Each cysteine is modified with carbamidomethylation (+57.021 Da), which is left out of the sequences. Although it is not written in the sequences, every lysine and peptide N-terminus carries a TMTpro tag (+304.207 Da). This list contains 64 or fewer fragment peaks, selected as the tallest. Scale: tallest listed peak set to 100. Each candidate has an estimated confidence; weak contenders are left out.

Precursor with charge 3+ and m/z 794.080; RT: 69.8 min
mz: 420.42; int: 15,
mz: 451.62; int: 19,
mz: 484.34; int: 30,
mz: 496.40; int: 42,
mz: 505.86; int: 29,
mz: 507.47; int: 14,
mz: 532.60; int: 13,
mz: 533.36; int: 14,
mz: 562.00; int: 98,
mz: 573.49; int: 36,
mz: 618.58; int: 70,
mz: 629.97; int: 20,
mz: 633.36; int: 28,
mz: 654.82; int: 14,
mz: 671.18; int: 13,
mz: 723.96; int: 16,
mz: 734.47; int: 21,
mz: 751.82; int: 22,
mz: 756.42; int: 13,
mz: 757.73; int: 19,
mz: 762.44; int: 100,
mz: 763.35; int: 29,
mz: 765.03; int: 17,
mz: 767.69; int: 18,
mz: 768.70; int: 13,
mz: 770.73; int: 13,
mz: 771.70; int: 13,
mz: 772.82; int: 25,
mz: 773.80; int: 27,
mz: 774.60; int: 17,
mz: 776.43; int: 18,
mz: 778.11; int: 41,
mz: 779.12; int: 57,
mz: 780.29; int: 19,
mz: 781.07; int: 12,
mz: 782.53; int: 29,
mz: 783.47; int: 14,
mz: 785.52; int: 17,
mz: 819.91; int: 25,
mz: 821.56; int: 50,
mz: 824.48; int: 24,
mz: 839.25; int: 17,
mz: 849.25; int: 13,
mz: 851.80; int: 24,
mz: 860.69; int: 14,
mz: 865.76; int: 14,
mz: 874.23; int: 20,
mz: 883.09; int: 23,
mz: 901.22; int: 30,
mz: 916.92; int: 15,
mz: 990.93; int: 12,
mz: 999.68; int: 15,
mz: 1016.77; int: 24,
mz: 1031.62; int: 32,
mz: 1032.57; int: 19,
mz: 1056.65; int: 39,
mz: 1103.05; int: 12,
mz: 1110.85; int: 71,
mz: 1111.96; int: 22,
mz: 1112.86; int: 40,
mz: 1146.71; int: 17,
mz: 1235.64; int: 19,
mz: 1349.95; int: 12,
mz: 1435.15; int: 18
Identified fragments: [(633.36, "y6"), (734.47, "y7 +T"), (821.56, "y8 +S"), (1031.62, "y10 +PL"), (573.49, "y11²⁺ +N"), (629.97, "y12²⁺ +I"), (507.47, "b2 +TT"), (1235.64, "b9"), (618.58, "b9²⁺"), (1349.95, "b10 +N"), (723.96, "b11²⁺ +P"), (865.76, "b14-H2O²⁺"), (901.22, "b15-H2O²⁺"), (562.00, "b8²⁺ or y5"), (1032.57, "y10 isotope")]
Possible identities:
1) TTPCSSAIINPLSTAGNSER (90%)
Modifications: only the fixed ones
Share of listed intensity explained: 29%
Source protein: Receptor-interacting serine/threonine-protein kinase 2 (RIPK2, O43353)
Location: 411-430
Species: Homo sapiens
Precursor neutral mass: 2379.218 Da
Stretches of unproven order: T1-T2, P3-I8, A15-R20

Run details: Sample organism: Homo sapiens. Human cancer cells treated with alkynylated stereoprobes; labelled proteins enriched and analysed by multiplexed chemoproteomic LC-MS/MS on Orbitrap Fusion/Eclipse. Recorded for this sample: strain: Ramos; material: cells. The digesting enzyme was trypsin. For these spectra the fragmentation method was CID. Low-resolution MS/MS; allow 0.5 m/z on fragment masses.